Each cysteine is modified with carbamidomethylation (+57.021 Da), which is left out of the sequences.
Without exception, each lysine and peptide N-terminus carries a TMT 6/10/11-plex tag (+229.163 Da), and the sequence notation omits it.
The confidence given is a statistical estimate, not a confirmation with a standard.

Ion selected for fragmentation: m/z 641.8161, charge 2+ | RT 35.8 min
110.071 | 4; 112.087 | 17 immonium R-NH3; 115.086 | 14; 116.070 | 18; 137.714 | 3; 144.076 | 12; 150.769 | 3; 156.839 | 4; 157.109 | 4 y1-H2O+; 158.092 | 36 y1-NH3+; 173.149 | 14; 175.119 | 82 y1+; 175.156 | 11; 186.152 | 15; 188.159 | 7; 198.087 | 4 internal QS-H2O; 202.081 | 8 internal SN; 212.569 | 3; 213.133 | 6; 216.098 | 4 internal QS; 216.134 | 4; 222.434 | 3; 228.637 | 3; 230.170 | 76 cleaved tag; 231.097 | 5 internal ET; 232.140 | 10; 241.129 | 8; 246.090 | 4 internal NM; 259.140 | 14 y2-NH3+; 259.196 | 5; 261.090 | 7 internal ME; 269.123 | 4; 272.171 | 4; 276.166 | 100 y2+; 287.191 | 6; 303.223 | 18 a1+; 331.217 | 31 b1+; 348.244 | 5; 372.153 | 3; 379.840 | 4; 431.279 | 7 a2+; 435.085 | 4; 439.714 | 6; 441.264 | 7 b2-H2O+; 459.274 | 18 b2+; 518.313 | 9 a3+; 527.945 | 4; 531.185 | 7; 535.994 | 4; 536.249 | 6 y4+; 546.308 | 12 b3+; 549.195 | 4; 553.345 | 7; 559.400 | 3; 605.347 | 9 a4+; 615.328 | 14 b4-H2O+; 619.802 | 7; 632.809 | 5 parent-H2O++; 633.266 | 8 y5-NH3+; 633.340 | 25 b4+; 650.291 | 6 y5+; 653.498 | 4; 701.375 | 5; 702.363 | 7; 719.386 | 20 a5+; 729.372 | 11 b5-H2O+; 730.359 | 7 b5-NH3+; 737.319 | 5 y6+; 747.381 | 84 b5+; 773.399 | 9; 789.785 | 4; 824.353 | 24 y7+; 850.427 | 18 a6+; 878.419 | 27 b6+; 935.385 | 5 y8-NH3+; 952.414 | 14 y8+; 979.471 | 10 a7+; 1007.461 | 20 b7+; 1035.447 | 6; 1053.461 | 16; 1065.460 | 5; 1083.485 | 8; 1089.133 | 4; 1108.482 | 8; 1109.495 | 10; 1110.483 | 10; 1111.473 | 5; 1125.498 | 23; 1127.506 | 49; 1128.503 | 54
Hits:
  TQSSNMETR: 99%
Mass error: -0.7 ppm | Intensity explained: 64% | Backbone bonds with an ion: 8 of 8 | From protein: Engulfment and cell motility protein 2 (ELMO2, Q96JJ3) | Residues: 92-100 | Organism: Homo sapiens

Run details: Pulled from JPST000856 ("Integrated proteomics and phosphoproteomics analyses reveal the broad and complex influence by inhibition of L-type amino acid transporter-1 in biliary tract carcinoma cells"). Taxon: Homo sapiens. Conditions of this sample: strain: KKU-055; material: biliary tract cancer cells; extract: whole proteome. Peptides were generated by digestion with trypsin. Instrument used: Q Exactive.